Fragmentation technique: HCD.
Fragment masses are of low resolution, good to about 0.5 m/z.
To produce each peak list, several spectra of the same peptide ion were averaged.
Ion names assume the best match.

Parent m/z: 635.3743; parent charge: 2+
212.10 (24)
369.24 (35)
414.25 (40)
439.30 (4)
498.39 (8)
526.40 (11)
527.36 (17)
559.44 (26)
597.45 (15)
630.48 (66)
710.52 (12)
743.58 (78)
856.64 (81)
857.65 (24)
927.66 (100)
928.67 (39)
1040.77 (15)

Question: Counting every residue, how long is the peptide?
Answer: A total of 12 residues.

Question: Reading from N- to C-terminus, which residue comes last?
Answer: Lysine (K)

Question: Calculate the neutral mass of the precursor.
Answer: Multiplying (m/z − 1.00728) by 2 gives a neutral mass of 1268.734 Da.

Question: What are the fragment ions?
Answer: 559.44 [y5+]; 630.48 [y6+]; 743.58 [y7+]; 856.64 [y8+]; 927.66 [y9+]; 1040.77 [y10+]; 414.25 [b4+]; 527.36 [b5+]; 212.10 [b2-H2O+]; 857.65 [y8+ 13C]; 928.67 [y9+ 13C]

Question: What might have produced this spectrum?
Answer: DNIALIAVLEAK - 0.99

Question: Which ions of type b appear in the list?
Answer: b4 and b5.

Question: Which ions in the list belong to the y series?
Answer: y5, y6, y7, y8, y9 and y10.

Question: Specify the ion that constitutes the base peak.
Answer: The identity of the m/z 927.66 peak is y9+: the last 9 residues (ALIAVLEAK), charge 1+.